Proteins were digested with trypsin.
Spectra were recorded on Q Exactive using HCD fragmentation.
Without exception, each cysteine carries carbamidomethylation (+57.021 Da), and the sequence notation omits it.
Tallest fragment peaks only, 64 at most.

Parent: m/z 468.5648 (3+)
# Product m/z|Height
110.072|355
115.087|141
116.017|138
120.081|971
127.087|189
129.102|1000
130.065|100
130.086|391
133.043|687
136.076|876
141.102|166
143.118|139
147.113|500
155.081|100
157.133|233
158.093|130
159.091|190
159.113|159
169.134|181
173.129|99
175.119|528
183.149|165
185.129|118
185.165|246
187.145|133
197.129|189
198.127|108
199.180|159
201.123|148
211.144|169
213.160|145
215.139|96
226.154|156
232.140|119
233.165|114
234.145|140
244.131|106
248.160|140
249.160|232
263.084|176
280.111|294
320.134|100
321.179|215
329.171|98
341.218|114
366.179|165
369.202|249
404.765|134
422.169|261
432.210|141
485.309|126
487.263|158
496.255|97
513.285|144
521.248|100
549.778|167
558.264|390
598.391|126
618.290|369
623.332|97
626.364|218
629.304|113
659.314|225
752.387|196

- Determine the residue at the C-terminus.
  Lysine [K].

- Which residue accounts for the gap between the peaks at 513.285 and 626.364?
  The peaks are 113.079 apart, matching leucine or isoleucine (L/I) with residue mass 113.084.

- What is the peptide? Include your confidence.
  KPTWICPVCDK
Certainty: almost certain, 99%

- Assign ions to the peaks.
    129.10 y1-H2O
  130.09 y1-NH3
  133.04 imm C(cam)
  147.11 y1
  159.09 imm W
  226.15 b2
  244.13 y2-H2O
  422.17 y3
  496.26 b4-NH3
  513.29 b4
  618.29 y5
  626.36 b5

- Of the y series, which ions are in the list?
  y1, y3 and y5.

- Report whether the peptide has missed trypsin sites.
  Zero.

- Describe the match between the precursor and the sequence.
  With a calculated m/z of 468.5652, the error comes to -0.8 ppm.